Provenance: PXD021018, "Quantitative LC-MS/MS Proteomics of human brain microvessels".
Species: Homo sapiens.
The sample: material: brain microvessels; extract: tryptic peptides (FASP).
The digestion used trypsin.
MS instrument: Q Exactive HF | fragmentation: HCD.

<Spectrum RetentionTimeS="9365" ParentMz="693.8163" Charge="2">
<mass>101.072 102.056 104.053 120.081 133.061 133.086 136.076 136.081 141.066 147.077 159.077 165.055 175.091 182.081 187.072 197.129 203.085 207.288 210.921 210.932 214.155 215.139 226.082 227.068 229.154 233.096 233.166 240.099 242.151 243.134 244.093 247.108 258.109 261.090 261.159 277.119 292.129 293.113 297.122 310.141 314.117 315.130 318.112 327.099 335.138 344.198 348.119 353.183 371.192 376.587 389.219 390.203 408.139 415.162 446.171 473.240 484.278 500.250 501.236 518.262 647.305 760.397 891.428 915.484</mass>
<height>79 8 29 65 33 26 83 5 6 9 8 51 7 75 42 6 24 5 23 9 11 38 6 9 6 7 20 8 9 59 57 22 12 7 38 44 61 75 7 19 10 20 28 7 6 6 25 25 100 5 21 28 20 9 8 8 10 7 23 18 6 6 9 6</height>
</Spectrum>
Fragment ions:
* 182.081 = y1
* 310.141 = y2
* 243.134 = b2
* 371.192 = b3
* 484.278 = b4
* 760.397 = b6
* 891.428 = b7
* 292.129 = y2-H2O
* 293.113 = y2-NH3
* 408.139 = y3-NH3
* 353.183 = b3-H2O
* 215.139 = a2
* 159.077 = AD-CO internal
* 175.091 = MA-CO internal
* 187.072 = AD internal
* 203.085 = MA internal
* 214.155 = QL-CO internal
* 233.096 = EM-CO internal
* 233.166 = LF-CO internal
* 240.099 = EQ-H2O internal
* 242.151 = QL internal
* 244.093 = DQ internal
* 258.109 = EQ internal
* 261.090 = EM internal
* 261.159 = LF internal
* 277.119 = FE internal
* 315.130 = ADQ internal
* 318.112 = MAD internal
* 389.219 = QLF internal
* 390.203 = LFE internal
* 446.171 = MADQ internal
* 518.262 = EQLF internal
* 101.072 = imm. Q
* 102.056 = imm. E
* 104.053 = imm. M
* 120.081 = imm. F
* 136.076 = imm. Y
Top candidate: LEQLFEMADQY
Match confidence: 0.99
Competing matches: none
Precursor error: +0.5 ppm
Explained intensity: 78%
Protein's organism: Homo sapiens
Measured neutral mass: 1385.618 Da
Peptide ends: one end was not made by the enzyme
Order not shown by the fragments: L1-E2, F5-E6, A8-D9